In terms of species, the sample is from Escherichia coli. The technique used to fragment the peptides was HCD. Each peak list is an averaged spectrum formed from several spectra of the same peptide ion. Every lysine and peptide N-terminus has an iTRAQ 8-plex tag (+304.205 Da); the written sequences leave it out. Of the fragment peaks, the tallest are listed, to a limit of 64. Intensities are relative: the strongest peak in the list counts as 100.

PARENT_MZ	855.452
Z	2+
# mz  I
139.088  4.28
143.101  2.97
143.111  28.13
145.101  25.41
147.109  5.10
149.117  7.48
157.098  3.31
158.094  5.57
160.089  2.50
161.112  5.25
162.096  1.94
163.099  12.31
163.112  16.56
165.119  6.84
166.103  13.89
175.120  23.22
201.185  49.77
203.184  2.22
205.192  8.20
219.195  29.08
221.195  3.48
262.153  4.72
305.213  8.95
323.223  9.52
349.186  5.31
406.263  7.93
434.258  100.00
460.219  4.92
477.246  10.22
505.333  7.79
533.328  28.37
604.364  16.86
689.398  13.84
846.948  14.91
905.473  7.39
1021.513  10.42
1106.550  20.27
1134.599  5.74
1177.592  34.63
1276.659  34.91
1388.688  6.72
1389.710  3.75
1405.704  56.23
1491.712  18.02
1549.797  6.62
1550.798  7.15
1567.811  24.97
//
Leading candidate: EVASNSELVQSSR
Reliability: very high, 99%
Mods: only the fixed ones | Calculated mass: 1708.8898 Da | Matched intensity: 50%
Peak labels: 158.094 (y1-NH3+), 175.120 (y1+), 262.153 (y2+), 305.213 (whole tag), 349.186 (y3+), 406.263 (a1+), 434.258 (b1+), 460.219 (y4-NH3+), 477.246 (y4+), 505.333 (a2+), 533.328 (b2+), 604.364 (b3+), 689.398 (y6+), 846.948 (precursor-NH3++), 905.473 (y8+), 1021.513 (b7+), 1106.550 (y10+), 1134.599 (b8+), 1177.592 (y11+), 1276.659 (y12+)